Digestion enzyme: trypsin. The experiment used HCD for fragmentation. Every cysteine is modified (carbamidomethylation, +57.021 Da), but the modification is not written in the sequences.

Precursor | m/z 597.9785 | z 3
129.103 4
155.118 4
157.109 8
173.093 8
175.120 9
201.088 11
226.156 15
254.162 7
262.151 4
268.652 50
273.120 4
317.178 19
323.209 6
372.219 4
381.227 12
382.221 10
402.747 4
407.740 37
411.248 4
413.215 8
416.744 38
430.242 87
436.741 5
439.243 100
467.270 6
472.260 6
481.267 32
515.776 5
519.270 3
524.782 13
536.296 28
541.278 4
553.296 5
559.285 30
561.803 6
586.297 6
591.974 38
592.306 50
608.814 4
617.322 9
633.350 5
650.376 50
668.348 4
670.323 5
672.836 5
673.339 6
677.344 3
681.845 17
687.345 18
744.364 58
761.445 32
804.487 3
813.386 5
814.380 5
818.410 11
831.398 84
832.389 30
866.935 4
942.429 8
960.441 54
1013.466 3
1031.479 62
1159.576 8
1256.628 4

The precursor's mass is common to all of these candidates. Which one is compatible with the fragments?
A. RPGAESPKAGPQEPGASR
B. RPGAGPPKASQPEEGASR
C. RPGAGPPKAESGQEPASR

The answer is C. The counts of b and y ions that match are 7 for A, 18 for B and 28 for C.

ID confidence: secure
Peak identities:
175.120: y1
262.151: y2
430.242: y4
559.285: y5
687.345: y6
744.364: y7
831.398: y8
960.441: y9
1031.479: y10
1159.576: y11
1256.628: y12
677.344: y13^2
818.410: y17^2
254.162: b2
382.221: b4
439.243: b5
536.296: b6
268.652: b6^2
633.350: b7
317.178: b7^2
761.445: b8
381.227: b8^2
416.744: b9^2
481.267: b10^2
524.782: b11^2
553.296: b12^2
617.322: b13^2
681.845: b14^2
157.109: y1-H2O
413.215: y4-NH3
541.278: y5-H2O
670.323: y6-NH3
813.386: y8-H2O
814.380: y8-NH3
942.429: y9-H2O
1013.466: y10-H2O
519.270: b6-NH3
372.219: b8-H2O^2
407.740: b9-H2O^2
472.260: b10-H2O^2
515.776: b11-H2O^2
608.814: b13-NH3^2
672.836: b14-H2O^2
411.248: a5
591.974: precursor-H2O^3
592.306: precursor-NH3^3
173.093: int AE-CO
201.088: int AE
226.156: int PK
273.120: int SGQ
323.209: int PPK
673.339: b14-H2O^2 isotope